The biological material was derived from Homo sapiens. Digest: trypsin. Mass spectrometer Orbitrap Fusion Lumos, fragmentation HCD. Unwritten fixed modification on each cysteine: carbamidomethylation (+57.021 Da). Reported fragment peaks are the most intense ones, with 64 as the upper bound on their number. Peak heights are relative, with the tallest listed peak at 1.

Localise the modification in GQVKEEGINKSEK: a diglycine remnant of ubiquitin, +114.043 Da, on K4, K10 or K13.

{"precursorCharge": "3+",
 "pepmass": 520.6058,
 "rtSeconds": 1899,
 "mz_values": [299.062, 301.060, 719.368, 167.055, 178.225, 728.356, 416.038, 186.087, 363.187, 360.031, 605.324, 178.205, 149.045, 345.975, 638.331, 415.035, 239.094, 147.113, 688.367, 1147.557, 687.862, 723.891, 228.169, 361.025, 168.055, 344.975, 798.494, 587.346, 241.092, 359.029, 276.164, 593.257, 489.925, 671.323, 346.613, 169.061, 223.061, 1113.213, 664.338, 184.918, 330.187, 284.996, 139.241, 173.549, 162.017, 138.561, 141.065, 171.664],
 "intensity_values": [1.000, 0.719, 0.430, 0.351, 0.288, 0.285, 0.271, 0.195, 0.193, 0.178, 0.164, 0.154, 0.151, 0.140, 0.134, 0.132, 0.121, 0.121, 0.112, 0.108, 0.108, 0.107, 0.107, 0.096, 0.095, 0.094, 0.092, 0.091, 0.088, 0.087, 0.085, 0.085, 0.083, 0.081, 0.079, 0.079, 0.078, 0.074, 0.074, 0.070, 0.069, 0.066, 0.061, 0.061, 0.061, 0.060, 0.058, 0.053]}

y1 at 147.113 and y3 at 363.187 will fit K10 but will not fit K13. The signal assigned to y5 at 719.368, b7 at 728.356 and y9 at 1147.557 is compatible with K10 and not with K4. The peptide is GQVKEEGINK[GG]SEK, with the modification on K10.

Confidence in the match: 99%
Fragment matches: 147.113 [y1], 363.187 [y3], 605.324 [y4], 719.368 [y5], 1147.557 [y9], 638.331 [y10^2], 687.862 [y11^2], 186.087 [b2], 728.356 [b7], 169.061 [b2-17], 688.367 [y11^2 isotope]